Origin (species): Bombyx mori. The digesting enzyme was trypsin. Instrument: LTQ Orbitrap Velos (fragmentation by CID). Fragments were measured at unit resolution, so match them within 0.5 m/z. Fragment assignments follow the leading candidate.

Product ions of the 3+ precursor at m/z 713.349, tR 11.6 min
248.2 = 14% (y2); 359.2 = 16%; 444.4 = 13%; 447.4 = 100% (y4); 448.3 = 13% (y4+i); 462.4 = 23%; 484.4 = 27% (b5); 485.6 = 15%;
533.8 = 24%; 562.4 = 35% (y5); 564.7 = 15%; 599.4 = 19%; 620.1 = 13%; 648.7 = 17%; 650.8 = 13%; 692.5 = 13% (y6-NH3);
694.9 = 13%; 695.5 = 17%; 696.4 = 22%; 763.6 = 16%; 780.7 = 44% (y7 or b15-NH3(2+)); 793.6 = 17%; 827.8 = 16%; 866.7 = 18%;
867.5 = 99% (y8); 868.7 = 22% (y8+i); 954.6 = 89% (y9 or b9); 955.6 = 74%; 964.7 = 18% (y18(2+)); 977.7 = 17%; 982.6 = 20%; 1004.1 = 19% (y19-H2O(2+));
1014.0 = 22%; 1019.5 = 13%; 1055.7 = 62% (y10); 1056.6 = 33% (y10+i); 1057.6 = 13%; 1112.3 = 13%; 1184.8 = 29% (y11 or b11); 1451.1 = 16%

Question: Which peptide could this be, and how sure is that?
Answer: IPGSELDNKETSSAFDAQTK (very strong)